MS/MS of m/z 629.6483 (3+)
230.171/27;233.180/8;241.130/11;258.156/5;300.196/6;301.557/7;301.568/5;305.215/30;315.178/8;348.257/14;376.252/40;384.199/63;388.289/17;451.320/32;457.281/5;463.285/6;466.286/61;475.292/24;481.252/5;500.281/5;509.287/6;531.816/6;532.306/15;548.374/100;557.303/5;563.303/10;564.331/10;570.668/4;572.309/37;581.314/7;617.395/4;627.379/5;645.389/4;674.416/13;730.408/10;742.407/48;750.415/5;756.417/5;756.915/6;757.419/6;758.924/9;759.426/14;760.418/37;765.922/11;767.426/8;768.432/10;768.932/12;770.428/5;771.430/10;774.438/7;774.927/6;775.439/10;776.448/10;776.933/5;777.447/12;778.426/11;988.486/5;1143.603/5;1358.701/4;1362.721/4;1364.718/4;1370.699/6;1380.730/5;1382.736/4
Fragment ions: 548.374 y2, 466.286 y6-H3PO4++, 376.252 b1, 760.418 b5-H3PO4, 451.320 y1, 305.215 cleaved tag, 532.306 b3-H3PO4, 348.257 a1, 674.416 y4-H3PO4, 315.178 TRG internal, 463.285 b2, 509.287 b7-H3PO4++, 617.395 y3-H3PO4, 645.389 b4-H3PO4
Proposed sequence: [TMTpro]-ASS[Phospho]LDTRGS[Phospho]PK[TMTpro] (very likely, 95%)
Formula: C61[13C]14H131N17[15N]4O30P2 | Calculated mass: 1885.9197 Da | Precursor mass error: +1.8 ppm | Intensity explained: 41% | Protein match: Voltage-dependent calcium channel beta subunit-associated regulatory protein (Cbarp, Q66L44) | Taxon: Mus musculus | Residues the ladder does not order: S3-S9

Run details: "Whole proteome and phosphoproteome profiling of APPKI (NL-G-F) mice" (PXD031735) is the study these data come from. The sample is from Mus musculus. Sample conditions: material: brain. Digestion enzyme: trypsin. Spectra from Q Exactive HF, fragmentation method HCD.